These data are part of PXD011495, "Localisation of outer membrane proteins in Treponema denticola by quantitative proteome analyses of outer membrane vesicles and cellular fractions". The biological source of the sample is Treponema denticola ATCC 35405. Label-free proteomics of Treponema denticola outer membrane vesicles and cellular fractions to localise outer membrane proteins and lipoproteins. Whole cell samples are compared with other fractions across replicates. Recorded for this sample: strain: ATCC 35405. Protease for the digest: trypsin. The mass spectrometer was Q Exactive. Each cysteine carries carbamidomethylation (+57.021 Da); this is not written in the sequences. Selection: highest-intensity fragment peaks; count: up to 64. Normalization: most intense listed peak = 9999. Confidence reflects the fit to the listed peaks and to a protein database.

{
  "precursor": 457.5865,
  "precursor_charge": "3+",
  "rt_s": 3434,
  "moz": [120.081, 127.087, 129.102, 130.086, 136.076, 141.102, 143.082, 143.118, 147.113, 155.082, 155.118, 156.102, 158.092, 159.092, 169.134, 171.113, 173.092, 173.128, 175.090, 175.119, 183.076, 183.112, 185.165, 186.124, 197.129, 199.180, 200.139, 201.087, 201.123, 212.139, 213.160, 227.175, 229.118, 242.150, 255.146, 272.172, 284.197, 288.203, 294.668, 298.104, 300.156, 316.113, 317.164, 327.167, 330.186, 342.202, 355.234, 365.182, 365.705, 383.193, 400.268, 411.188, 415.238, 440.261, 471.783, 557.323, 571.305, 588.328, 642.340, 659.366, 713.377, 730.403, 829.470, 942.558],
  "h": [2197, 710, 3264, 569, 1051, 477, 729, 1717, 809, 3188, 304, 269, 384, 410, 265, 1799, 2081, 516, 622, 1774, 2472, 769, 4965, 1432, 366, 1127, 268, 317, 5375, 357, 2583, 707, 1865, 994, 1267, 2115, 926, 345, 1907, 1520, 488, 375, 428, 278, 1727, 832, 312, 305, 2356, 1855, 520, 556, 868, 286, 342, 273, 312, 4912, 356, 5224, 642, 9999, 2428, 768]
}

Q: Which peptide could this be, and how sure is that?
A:
1. EADILVAAMGKPR (prob. 0.99)

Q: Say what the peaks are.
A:
* 143.08 = int(AA)
* 143.12 = int(VA-CO)
* 158.09 = y1-NH3
* 171.11 = int(VA)
* 173.09 = a2
* 175.12 = y1
* 183.08 = b2-H2O
* 185.17 = int(LV-CO)
* 186.12 = int(GK)
* 199.18 = int(IL-CO)
* 201.09 = b2
* 201.12 = int(DI-CO)
* 213.16 = int(LV)
* 227.18 = int(IL)
* 229.12 = int(DI)
* 242.15 = int(VAA)
* 255.15 = y2-NH3
* 272.17 = y2
* 284.20 = int(LVA)
* 294.67 = y5 2+
* 298.10 = b3-H2O
* 300.16 = int(ADI)
* 316.11 = b3
* 317.16 = int(MGK)
* 330.19 = y6 2+
* 342.20 = int(DIL)
* 355.23 = int(LVAA)
* 365.71 = y7 2+
* 400.27 = y3
* 411.19 = b4-H2O
* 415.24 = y8 2+
* 440.26 = y4-NH3
* 471.78 = y9 2+
* 571.31 = y5-NH3
* 588.33 = y5
* 642.34 = y6-NH3
* 659.37 = y6
* 713.38 = y7-NH3
* 730.40 = y7
* 829.47 = y8
* 942.56 = y9

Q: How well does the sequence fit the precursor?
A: The calculated value is m/z 457.5869, and the resulting error is -0.8 ppm.